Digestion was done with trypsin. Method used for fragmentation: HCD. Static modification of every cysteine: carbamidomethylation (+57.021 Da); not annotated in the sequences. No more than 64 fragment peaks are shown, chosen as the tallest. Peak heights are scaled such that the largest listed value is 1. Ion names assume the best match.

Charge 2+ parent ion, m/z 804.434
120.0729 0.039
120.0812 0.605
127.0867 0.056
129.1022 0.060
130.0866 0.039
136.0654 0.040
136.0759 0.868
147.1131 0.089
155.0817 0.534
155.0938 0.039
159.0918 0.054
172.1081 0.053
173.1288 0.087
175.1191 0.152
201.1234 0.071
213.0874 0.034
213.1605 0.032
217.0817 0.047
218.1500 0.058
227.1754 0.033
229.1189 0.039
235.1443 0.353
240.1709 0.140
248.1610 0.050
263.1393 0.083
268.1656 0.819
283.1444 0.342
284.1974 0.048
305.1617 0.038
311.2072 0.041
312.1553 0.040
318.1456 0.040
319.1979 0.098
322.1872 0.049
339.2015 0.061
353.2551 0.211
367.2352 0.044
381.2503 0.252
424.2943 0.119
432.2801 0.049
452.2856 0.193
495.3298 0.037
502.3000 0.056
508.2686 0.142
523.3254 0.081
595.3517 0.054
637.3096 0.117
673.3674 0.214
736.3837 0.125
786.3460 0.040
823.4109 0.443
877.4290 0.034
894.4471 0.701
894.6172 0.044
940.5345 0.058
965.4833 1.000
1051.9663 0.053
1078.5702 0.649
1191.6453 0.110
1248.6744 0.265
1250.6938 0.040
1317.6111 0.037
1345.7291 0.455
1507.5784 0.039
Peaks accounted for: y(1) +R (175.12), y(2) +F (322.19), y(3) +W (508.27), y(4) +E (637.31), y(5) +V (736.38), y(6) +S (823.41), y(7) +A (894.45), y(8) +A (965.48), y(9) +L (1078.57), y(10) +L (1191.65), y(11) +G (1248.67), y(12) +P (1345.73), y(12)^2 (673.37), b(2) +VY (263.14), y(2)-17 (305.16), y(7)-17 (877.43), a(2) (235.14), internal PG-28 (127.09), internal PG (155.08), internal VE-28 (201.12), internal LL (227.18), internal VE (229.12), internal PGL (268.17), internal GLL (284.20), internal YPG (318.15), internal PGLL (381.25), internal PGLLA (452.29), internal PGLLAA (523.33), immonium F (120.08), immonium Y (136.08), immonium W (159.09)
Likeliest peptide: VYPGLLAASVEWFR
Conf.: 99%
Could also be: -
Modifications: none
Chemical formula: C78H114N18O19
Calculated monoisotopic mass: 1606.8508 Da
Explained intensity: 79%
Backbone bonds with an ion: 12 of 13
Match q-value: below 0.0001
Neutral mass: 1606.853 Da